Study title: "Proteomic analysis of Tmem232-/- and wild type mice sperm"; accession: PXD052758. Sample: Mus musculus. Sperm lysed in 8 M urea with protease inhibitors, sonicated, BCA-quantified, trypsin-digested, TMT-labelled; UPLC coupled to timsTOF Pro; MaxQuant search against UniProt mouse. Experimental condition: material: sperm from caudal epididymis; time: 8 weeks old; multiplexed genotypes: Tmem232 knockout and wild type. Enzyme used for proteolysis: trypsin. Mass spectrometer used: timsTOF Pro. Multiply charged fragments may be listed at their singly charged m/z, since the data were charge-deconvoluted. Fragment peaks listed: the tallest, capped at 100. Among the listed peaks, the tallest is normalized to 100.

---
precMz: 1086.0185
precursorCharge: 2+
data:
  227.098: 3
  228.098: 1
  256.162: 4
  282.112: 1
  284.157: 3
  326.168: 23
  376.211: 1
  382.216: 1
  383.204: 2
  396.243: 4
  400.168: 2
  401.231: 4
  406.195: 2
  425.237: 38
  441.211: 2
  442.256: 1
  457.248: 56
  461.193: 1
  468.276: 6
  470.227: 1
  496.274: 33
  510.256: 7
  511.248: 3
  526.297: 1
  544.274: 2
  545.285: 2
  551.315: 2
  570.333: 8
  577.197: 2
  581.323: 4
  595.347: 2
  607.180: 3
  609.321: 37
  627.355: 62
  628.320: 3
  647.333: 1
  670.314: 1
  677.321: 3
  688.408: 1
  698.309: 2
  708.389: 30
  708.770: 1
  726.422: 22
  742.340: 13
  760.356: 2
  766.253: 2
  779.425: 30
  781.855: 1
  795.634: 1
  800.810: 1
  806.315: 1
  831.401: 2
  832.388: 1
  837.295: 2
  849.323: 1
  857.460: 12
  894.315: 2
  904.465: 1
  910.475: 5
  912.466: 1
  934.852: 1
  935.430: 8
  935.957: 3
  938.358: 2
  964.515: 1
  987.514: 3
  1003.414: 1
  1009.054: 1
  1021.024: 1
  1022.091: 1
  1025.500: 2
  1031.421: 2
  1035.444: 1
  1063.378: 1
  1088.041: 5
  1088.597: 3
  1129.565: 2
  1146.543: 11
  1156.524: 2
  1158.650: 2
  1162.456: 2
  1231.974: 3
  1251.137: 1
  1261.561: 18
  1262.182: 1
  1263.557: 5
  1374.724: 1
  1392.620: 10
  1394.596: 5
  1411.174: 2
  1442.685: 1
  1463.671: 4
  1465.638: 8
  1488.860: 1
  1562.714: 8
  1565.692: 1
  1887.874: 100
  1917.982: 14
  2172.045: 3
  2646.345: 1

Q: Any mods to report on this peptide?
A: Yes, modified as follows: acetylation on the N-terminus and carbamidomethylation on C11.

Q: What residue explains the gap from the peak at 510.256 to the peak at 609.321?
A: Peak-to-peak difference 99.065; matches valine (V), residue mass 99.068.

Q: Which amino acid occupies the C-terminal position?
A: Residue: arginine (R).

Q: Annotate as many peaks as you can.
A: y4 = 457.248 | y5 = 570.333 | y6 = 627.355 | y7 = 726.422 | y8 = 857.460 | y10 = 1146.543 | y11 = 1261.561 | y12 = 1392.620 | y13 = 1463.671 | y14 = 1562.714 | y14^2+ = 781.855 | y15^2+ = 831.401 | y17 = 1887.874 | b3 = 284.157 | b5 = 510.256 | b6 = 609.321 | b7 = 708.389 | b8 = 779.425 | b9 = 910.475 | b10 = 1025.500 | y3-H2O = 382.216 | y3-NH3 = 383.204 | y17-H2O^2+ = 935.430 | a3 = 256.162 | a6 = 581.323 | internal PEV = 326.168 | internal PEVV = 425.237 | internal PEVVA = 496.274

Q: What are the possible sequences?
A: [Acetyl]-AGIPEVVAMDC[Carbamidomethyl]EMVGLGPQR (near certain, 99%)

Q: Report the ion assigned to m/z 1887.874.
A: m/z: 1887.874 | Ion: y17 | Description: the last 17 residues (PEVVAMDCEMVGLGPQR), charge 1+

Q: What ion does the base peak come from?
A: The ion y17 accounts for m/z 1887.874: the last 17 residues (PEVVAMDCEMVGLGPQR), charge 1+.